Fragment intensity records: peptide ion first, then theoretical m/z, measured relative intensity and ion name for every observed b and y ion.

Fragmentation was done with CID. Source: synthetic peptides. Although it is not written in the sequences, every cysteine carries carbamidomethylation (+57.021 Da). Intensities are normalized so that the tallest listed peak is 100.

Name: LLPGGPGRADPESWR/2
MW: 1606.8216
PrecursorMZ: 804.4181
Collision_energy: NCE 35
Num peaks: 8
448.230 8 y(3)
674.326 100 y(5)
691.334 9 y(13)²⁺
748.446 1 b(8)
789.353 1 y(6)
934.510 98 b(10)
1160.606 4 b(12)
1433.717 2 b(14)

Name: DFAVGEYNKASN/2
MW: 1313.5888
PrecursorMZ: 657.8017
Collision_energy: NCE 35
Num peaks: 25
220.093 8 y(2)
263.103 20 b(2)
291.130 3 y(3)
334.140 47 b(3)
419.225 5 y(4)
433.208 31 b(4)
490.230 7 b(5)
491.235 6 y(9)²⁺
512.740 2 b(9)²⁺
526.754 12 y(10)²⁺
533.268 12 y(5)
548.259 13 b(10)²⁺
591.775 24 b(11)²⁺
600.288 3 y(11)²⁺
619.272 23 b(6)
696.331 26 y(6)
782.336 9 b(7)
825.374 11 y(7)
882.395 100 y(8)
896.378 4 b(8)
981.464 21 y(9)
1024.473 11 b(9)
1052.501 6 y(10)
1095.510 39 b(10)
1182.543 38 b(11)

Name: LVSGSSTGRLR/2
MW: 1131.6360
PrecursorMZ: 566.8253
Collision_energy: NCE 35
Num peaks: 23
175.119 35 y(1)
213.160 46 b(2)
288.203 12 y(2)
300.192 15 b(3)
301.690 8 y(5)²⁺
345.206 8 y(6)²⁺
357.213 8 b(4)
388.722 12 y(7)²⁺
417.233 19 y(8)²⁺
444.245 31 b(5)
460.749 100 y(9)²⁺
479.769 23 b(10)²⁺
501.326 38 y(4)
510.283 54 y(10)²⁺
531.277 38 b(6)
602.373 8 y(5)
632.325 12 b(7)
689.346 15 b(8)
776.437 31 y(7)
833.459 19 y(8)
845.448 27 b(9)
920.491 69 y(9)
958.532 46 b(10)

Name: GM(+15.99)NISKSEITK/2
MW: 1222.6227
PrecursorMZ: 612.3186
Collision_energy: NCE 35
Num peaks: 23
205.064 8 b(2)
248.160 14 y(2)
289.163 4 y(5)²⁺
319.107 18 b(3)
361.245 18 y(3)
432.191 20 b(4)
453.269 4 y(8)²⁺
488.742 4 b(9)²⁺
490.287 16 y(4)
510.290 44 y(9)²⁺
519.223 10 b(5)
539.266 14 b(10)²⁺
577.319 32 y(5)
583.808 66 y(10)²⁺
647.318 6 b(6)
705.414 20 y(6)
734.350 6 b(7)
792.446 100 y(7)
863.393 20 b(8)
905.530 18 y(8)
976.477 26 b(9)
1019.573 22 y(9)
1077.525 22 b(10)

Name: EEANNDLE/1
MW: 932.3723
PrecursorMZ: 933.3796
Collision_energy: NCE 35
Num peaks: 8
444.173 2 b(4)
490.214 3 y(4)
558.215 14 b(5)
604.257 22 y(5)
673.242 44 b(6)
675.294 39 y(6)
786.326 100 b(7)
804.337 2 y(7)

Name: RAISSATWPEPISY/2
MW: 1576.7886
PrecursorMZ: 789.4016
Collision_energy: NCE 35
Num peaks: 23
269.113 5 y(2)
341.230 4 b(3)
428.262 3 b(4)
437.233 7 b(8)²⁺
479.250 24 y(4)
515.294 4 b(5)
550.280 2 b(10)²⁺
586.331 24 b(6)
598.807 5 b(11)²⁺
608.293 3 y(5)
655.349 30 b(12)²⁺
687.378 26 b(7)
698.865 27 b(13)²⁺
705.345 85 y(6)
873.458 100 b(8)
891.425 14 y(7)
970.510 3 b(9)
992.472 18 y(8)
1063.510 3 y(9)
1099.553 39 b(10)
1150.542 2 y(10)
1237.573 2 y(11)
1309.690 12 b(12)

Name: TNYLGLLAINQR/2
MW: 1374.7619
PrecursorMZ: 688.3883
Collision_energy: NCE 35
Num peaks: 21
216.098 5 b(2)
303.178 9 y(2)
379.161 22 b(3)
417.220 88 y(3)
492.245 13 b(4)
530.305 70 y(4)
549.267 5 b(5)
580.843 21 y(10)²⁺
601.342 100 y(5)
637.864 1 y(11)²⁺
662.351 24 b(6)
714.426 60 y(6)
775.435 32 b(7)
827.510 15 y(7)
846.472 33 b(8)
884.531 63 y(8)
959.556 49 b(9)
997.615 21 y(9)
1073.599 9 b(10)
1160.679 8 y(10)
1201.658 7 b(11)

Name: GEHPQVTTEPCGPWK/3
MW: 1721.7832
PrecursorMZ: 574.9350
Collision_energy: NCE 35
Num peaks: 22
244.137 1 y(4)²⁺
324.130 2 b(3)
372.679 63 y(6)²⁺
375.182 12 b(7)²⁺
425.706 7 b(8)²⁺
430.245 3 y(3)
437.200 2 y(7)²⁺
487.266 12 y(4)
490.228 52 b(9)²⁺
538.754 8 b(10)²⁺
549.242 2 b(5)
618.769 5 b(11)²⁺
647.297 6 y(5)
648.310 7 b(6)
744.350 100 y(6)
749.358 12 b(7)
788.846 10 b(14)²⁺
833.388 1 y(14)²⁺
850.405 6 b(8)
873.392 7 y(7)
974.440 7 y(8)
979.448 22 b(9)

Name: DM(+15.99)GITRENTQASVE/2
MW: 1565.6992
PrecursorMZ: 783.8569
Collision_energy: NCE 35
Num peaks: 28
247.129 4 y(2)
263.070 2 b(2)
334.161 6 y(3)
405.198 12 y(4)
433.175 4 b(4)
467.208 2 b(8)²⁺
533.257 10 y(5)
534.223 4 b(5)
581.761 4 b(10)²⁺
617.280 20 b(11)²⁺
624.315 2 y(11)²⁺
634.304 10 y(6)
652.826 28 y(12)²⁺
660.796 38 b(12)²⁺
690.324 8 b(6)
710.330 58 b(13)²⁺
726.343 100 y(13)²⁺
748.347 14 y(7)
819.367 8 b(7)
877.390 4 y(8)
933.409 10 b(8)
1033.491 6 y(9)
1034.457 14 b(9)
1134.539 8 y(10)
1162.516 34 b(10)
1233.553 34 b(11)
1304.644 4 y(12)
1320.585 10 b(12)

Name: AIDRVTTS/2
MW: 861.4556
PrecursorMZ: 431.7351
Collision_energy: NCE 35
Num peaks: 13
185.128 24 b(2)
207.098 45 y(2)
300.155 3 b(3)
308.145 12 y(3)
379.214 39 b(7)²⁺
396.217 6 y(7)²⁺
407.214 3 y(4)
456.257 6 b(4)
555.325 33 b(5)
563.315 6 y(5)
656.373 91 b(6)
678.342 100 y(6)
757.420 61 b(7)

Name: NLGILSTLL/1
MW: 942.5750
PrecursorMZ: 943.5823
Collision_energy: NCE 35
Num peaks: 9
285.156 2 b(3)
398.240 9 b(4)
511.324 21 b(5)
546.350 10 y(5)
598.356 7 b(6)
699.404 26 b(7)
716.455 5 y(7)
812.488 100 b(8)
829.539 4 y(8)

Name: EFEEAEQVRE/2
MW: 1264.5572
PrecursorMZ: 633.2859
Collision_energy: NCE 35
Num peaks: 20
277.118 7 b(2)
304.162 100 y(2)
366.188 1 y(6)²⁺
403.230 46 y(3)
406.161 6 b(3)
430.709 2 y(7)²⁺
495.230 11 y(8)²⁺
531.289 64 y(4)
535.203 10 b(4)
559.759 35 b(9)²⁺
568.765 6 y(9)²⁺
606.241 23 b(5)
660.331 70 y(5)
731.368 59 y(6)
735.283 13 b(6)
860.411 36 y(7)
863.342 15 b(7)
962.410 32 b(8)
989.453 25 y(8)
1118.511 6 b(9)

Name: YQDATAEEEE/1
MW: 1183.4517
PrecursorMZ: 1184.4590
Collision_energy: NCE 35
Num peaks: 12
407.156 4 b(3)
478.193 3 b(4)
535.188 2 y(4)
579.241 8 b(5)
606.225 6 y(5)
650.278 25 b(6)
707.273 23 y(6)
778.310 13 y(7)
779.321 28 b(7)
893.337 16 y(8)
908.363 46 b(8)
1037.406 100 b(9)